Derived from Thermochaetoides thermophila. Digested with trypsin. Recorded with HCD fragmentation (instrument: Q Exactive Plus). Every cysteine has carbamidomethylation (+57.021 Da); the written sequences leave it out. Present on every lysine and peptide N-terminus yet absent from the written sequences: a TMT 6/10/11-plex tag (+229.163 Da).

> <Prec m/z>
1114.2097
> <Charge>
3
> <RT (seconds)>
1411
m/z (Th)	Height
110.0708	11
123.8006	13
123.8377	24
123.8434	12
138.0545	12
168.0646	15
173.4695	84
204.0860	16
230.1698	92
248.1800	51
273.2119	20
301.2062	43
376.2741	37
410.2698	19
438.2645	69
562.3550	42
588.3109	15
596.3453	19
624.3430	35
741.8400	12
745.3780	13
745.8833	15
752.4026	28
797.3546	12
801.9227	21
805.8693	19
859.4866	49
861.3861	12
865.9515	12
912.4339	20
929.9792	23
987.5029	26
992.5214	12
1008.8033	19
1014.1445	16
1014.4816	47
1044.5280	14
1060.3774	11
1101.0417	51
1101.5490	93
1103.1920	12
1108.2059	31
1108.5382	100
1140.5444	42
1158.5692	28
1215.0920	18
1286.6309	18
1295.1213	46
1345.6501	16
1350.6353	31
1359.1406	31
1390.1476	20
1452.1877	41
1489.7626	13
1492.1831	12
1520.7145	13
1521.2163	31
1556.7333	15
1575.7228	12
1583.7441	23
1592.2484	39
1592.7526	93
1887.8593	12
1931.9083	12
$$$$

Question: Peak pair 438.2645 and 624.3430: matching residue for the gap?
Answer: The residue mass of tryptophan (W) is 186.0793, which matches the gap of 186.0785.

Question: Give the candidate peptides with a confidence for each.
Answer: AHWQCLDNNNQQLWQCRPAEWK - confident

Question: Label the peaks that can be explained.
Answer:
prec-NH3+++	1108.5382
y(15)++ M+1	1101.5490
whole tag	230.1698
b(2)+	438.2645
y(15)++	1101.0417
y(5)+	859.4866
y(21)+++ M+1	1014.4816
y(18)++	1295.1213
b(1)+	301.2062
b(7)+	1140.5444
y(2)+	562.3550
y(20)++	1452.1877
y(1)+	376.2741
b(3)+	624.3430
y(21)++ M+1	1521.2163
y(19)++	1359.1406
b(9)-H2O+	1350.6353
prec-H2O+++	1108.2059
y(16)++	1158.5692
b(4)+	752.4026
y(12)++	929.9792
y(10)++	801.9227
b(20)++	1390.1476
a(1)+	273.2119
b(5)+	912.4339
a(2)+	410.2698
b(11)++	805.8693
a(3)+	596.3453
y(17)++	1215.0920
y(21)+++	1014.1445
y(9)++ M+1	745.8833
y(7)++	588.3109
y(9)+	1489.7626
y(21)++	1520.7145
y(9)++	745.3780
b(10)++	741.8400
b(12)-NH3++	861.3861
y(11)++	865.9515
b(11)-NH3++	797.3546
imm(H)	110.0708